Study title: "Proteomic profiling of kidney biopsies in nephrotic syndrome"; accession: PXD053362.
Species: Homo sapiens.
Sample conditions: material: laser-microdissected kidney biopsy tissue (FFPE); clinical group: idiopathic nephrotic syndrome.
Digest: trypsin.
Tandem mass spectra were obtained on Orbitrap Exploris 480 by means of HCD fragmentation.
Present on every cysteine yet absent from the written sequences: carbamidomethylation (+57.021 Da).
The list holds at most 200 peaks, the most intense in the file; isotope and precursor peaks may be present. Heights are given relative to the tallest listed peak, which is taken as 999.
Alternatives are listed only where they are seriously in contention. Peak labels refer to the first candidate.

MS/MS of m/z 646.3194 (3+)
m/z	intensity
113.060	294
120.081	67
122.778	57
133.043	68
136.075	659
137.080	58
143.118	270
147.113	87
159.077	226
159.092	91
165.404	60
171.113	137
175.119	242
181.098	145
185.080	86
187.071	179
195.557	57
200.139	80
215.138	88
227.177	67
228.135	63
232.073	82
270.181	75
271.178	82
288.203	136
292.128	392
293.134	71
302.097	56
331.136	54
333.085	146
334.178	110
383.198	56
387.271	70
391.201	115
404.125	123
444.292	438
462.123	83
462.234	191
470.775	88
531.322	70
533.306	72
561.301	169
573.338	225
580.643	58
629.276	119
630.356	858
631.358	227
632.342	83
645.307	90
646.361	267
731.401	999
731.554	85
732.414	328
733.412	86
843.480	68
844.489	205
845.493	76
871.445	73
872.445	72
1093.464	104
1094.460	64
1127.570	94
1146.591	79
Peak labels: {"175.119": "y(1) +R", "288.203": "y(2) +I", "387.271": "y(3) +V", "444.292": "y(4) +G", "573.338": "y(5) +E", "630.356": "y(6) +G", "731.401": "y(7) +T", "844.489": "y(8) +L", "171.113": "b(2) +AV", "334.178": "b(3) +Y", "462.234": "b(4) +Q", "561.301": "b(5) +V", "632.342": "b(6) +A", "1093.464": "b(10)", "271.178": "y(2)-NH3", "1127.570": "y(11)-H2O", "143.118": "a(2)", "533.306": "a(5)", "159.077": "int. TG", "187.071": "int. GE", "200.139": "int. QV-CO", "215.138": "int. LT", "228.135": "int. QV", "232.073": "int. AC", "270.181": "int. GVI", "292.128": "int. YQ", "302.097": "int. GDE", "333.085": "int. CGD", "404.125": "int. ACGD", "133.043": "Imm-C(cam)", "136.075": "Imm-Y", "137.080": "Imm-Y 13C", "293.134": "int. YQ 13C", "631.358": "y(6) 13C", "845.493": "y(8) 13C", "1094.460": "b(10) 13C"}
Candidate sequences: {"AVYQVACGDELTGEGVIR": 0.99}
Mods: only the fixed ones; Matched intensity: 72%; Cleavages seen: 13 of 17; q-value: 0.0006; Protein match: Cubilin (CUBN, O60494); Taxon: Homo sapiens; Observed mass: 1935.936 Da; Order taken from the database: A1-V2, C7-E10